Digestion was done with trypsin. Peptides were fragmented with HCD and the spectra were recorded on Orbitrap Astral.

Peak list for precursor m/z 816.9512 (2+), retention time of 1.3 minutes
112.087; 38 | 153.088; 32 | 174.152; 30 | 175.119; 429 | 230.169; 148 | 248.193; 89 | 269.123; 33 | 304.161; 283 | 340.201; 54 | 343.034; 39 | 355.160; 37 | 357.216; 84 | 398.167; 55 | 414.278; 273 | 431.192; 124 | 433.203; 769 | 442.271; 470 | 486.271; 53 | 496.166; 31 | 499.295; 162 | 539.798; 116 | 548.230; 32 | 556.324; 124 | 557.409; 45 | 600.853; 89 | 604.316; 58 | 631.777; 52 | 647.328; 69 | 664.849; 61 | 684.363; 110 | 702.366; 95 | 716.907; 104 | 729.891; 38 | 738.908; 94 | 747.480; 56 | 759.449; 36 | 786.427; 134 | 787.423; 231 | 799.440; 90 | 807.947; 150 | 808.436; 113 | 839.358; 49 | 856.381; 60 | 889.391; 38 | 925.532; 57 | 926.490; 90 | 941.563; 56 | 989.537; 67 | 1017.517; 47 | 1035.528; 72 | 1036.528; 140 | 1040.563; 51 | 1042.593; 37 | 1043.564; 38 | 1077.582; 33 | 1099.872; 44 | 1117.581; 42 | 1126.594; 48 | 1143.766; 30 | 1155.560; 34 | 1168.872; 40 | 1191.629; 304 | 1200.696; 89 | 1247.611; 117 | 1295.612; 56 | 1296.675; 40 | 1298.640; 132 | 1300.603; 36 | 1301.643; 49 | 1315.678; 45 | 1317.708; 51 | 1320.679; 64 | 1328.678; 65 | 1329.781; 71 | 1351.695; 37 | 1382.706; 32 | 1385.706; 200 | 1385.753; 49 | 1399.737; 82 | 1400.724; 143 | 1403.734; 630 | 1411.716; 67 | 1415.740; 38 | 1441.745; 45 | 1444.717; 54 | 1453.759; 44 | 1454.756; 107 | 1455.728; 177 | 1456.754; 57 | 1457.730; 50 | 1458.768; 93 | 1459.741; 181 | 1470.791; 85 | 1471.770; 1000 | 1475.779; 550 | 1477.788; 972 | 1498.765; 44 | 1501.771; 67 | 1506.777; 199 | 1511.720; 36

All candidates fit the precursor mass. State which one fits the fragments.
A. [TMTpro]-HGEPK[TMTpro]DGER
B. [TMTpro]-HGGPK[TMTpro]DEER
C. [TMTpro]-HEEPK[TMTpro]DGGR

B
Matched b and y ions: 7 for A, 12 for B and 5 for C.

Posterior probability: 99%
Peak labels: 112.087 (imm(R-NH3)), 175.119 (y1), 304.161 (y2), 414.278 (a1), 433.203 (y3), 442.271 (b1), 499.295 (b2), 548.230 (y4), 600.853 (b6²⁺), 729.891 (b8²⁺), 807.947 (parent-H2O²⁺), 808.436 (parent-NH3²⁺), 1077.582 (y6), 1117.581 (y7-NH3), 1191.629 (y8), 1200.696 (b6), 1441.745 (b8-NH3), 1458.768 (b8)